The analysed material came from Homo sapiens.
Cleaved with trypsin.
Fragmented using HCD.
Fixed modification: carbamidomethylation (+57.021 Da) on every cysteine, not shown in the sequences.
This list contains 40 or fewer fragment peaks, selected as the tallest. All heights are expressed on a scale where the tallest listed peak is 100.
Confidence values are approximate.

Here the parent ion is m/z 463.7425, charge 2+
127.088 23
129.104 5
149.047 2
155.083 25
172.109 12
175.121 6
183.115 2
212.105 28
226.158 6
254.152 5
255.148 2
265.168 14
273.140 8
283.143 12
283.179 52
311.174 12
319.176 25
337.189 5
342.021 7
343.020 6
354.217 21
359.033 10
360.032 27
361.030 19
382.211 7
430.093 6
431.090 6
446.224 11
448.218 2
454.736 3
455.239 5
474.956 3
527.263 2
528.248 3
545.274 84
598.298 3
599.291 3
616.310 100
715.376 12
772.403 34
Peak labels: 175.121 = y1 | 319.176 = y3 | 448.218 = y4 | 545.274 = y5 | 273.140 = y5(2+) | 616.310 = y6 | 715.376 = y7 | 772.403 = y8 | 155.083 = b2 | 212.105 = b3 | 311.174 = b4 | 382.211 = b5 | 527.263 = y5-18 | 528.248 = y5-17 | 598.298 = y6-18 | 127.088 = a2 | 283.179 = a4 | 354.217 = a5 | 454.736 = prec-18(2+) | 254.152 = int(PGV)
Call: GPGVAPEGSR
Probability correct: 0.99
PTMs: none
Precursor error: +9.4 ppm
Explained intensity: 73%
Cleavages seen: 7 of 9
From protein: t-SNARE domain-containing protein 1 (TSNARE1, Q96NA8)
Protein positions: 80-89
Residues the ladder does not order: G1-P2, G8-S9